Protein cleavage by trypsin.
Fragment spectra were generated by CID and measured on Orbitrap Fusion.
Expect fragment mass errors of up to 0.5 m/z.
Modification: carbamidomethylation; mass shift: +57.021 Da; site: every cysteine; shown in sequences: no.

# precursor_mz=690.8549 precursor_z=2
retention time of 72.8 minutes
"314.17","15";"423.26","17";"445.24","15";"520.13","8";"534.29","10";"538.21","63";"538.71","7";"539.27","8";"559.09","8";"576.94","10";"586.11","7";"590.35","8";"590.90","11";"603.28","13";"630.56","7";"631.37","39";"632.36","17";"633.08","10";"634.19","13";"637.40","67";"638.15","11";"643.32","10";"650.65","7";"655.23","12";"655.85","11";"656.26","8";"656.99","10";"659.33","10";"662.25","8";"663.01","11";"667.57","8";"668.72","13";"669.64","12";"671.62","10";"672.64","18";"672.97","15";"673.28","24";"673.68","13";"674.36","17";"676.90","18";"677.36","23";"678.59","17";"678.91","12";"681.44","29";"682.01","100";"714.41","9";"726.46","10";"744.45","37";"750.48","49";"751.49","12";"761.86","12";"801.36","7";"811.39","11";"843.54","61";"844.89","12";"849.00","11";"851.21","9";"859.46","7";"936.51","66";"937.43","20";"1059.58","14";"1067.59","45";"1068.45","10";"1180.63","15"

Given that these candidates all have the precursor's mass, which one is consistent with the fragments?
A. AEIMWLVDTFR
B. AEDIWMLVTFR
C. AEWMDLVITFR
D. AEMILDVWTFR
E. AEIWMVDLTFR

Which one? A, AEIMWLVDTFR. Matched ions (b and y): 16 for A, 6 for B, 7 for C, 8 for D and 11 for E.

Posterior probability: 99%
Ion assignments: 682.01 = parent-H2O^2, 637.40 = y(5), 936.51 = y(7), 538.21 = y(4), 843.54 = b(7), 750.48 = y(6), 1067.59 = y(8), 631.37 = b(5), 744.45 = b(6), 937.43 = y(7) 13C, 632.36 = b(5) 13C, 423.26 = y(3), 314.17 = b(3), 1180.63 = y(9), 445.24 = b(4), 1059.58 = b(9), 751.49 = y(6) 13C, 590.90 = y(9)^2, 1068.45 = y(8) 13C, 534.29 = y(8)^2, 726.46 = b(6)-H2O